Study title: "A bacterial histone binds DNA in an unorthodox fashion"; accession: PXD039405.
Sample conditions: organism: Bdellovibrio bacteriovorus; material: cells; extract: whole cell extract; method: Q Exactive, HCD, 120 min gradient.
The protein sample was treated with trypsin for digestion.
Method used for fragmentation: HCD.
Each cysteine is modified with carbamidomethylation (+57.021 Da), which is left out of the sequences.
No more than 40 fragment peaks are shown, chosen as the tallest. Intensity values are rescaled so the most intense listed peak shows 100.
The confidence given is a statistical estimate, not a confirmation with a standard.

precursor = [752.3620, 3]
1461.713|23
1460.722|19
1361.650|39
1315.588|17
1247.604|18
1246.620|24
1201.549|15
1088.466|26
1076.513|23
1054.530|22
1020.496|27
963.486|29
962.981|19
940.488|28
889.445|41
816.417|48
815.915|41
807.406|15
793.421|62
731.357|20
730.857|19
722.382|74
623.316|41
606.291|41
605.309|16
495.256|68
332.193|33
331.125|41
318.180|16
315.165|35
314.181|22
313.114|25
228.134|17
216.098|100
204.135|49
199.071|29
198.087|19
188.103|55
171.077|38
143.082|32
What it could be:
1. NTDFFGLVDGLNFAVQYQGK with a sodium ion in place of a proton (+21.982 Da) (unlocalised) (90%)
Taxon: Escherichia coli
Assigned peaks: 188.103 is a(2) | 198.087 is b(2)-H2O | 199.071 is b(2)-NH3 | 204.135 is y(2) | 216.098 is b(2) | 228.134 is internal LN | 313.114 is b(3)-H2O | 314.181 is y(3)-H2O | 315.165 is y(3)-NH3 | 318.180 is internal FGL | 331.125 is b(3) | 332.193 is y(3) | 495.256 is y(4) | 606.291 is y(5)-NH3 | 623.316 is y(5) | 722.382 is y(6) | 730.857 is y(13)²⁺ | 731.357 is y(13)²⁺ isotope | 793.421 is y(7) | 807.406 is y(15)-NH3²⁺ | 815.915 is y(15)²⁺ | 816.417 is y(15)²⁺ isotope | 889.445 is y(16)²⁺ | 940.488 is y(8) | 962.981 is y(17)²⁺ | 963.486 is y(17)²⁺ isotope | 1020.496 is y(18)²⁺ | 1054.530 is y(9) | 1088.466 is b(10) | 1201.549 is b(11) | 1315.588 is b(12) | 1361.650 is y(12) | 1460.722 is y(13)